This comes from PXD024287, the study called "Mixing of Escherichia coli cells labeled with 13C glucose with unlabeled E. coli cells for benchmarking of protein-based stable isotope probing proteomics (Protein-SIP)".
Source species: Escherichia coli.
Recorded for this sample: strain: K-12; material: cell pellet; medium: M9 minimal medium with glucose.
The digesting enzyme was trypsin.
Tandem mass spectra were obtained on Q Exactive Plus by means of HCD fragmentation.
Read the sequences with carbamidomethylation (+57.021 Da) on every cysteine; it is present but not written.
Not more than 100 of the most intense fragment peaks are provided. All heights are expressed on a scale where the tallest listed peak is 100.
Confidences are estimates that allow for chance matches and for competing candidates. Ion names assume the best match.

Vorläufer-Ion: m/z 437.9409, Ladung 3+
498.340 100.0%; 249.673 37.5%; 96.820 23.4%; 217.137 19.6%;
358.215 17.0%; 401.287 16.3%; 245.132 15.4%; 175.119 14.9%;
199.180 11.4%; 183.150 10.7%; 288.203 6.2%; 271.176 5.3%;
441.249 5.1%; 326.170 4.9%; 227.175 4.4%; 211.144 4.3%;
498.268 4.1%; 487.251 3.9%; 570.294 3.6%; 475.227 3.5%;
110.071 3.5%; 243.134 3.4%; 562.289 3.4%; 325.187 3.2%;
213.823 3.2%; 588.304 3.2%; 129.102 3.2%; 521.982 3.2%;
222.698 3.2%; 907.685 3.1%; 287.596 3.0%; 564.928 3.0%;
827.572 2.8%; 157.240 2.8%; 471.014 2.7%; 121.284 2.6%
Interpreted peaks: {"175.119": "y1", "183.150": "int. LP-CO", "199.180": "int. LI-CO", "211.144": "int. LP", "217.137": "a2", "227.175": "int. LI", "243.134": "int. IE", "245.132": "b2", "249.673": "y4^2+", "271.176": "y2-NH3", "288.203": "y2", "358.215": "b3", "401.287": "y3", "498.340": "y4"}
Leading candidate: MLIIETLPLLR
Certainty: 0.99
Calculated mass: 1310.7996 Da
Mass error: +1.0 ppm
Intensity explained: 74%
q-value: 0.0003
Measured neutral mass: 1310.801 Da
Stretches of unproven order: M1-L2, I4-L7